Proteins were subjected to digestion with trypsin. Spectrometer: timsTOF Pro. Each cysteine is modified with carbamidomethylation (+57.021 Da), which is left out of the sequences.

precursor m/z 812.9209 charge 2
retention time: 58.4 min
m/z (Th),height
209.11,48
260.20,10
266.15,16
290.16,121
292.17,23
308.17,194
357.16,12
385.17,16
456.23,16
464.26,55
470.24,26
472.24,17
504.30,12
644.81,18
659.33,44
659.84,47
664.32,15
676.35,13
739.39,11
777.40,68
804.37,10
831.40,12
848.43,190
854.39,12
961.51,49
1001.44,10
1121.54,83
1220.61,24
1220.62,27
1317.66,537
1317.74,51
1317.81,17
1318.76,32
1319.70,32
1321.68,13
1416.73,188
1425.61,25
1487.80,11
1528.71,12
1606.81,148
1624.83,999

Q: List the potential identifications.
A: HAVPVCLPTADFAAR
Estimated confidence: 99%

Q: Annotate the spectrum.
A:
  209.11 b2
  290.16 b3-H2O
  308.17 b3
  357.16 internal PVC
  385.17 internal PTAD
  464.26 y4
  470.24 internal PVCL
  504.30 b5
  659.33 y12^2
  659.84 y12^2+i
  664.32 b6
  777.40 b7
  831.40 y8-NH3
  848.43 y8
  961.51 y9
  1121.54 y10
  1220.61 y11
  1317.66 y12
  1416.73 y13
  1624.83 p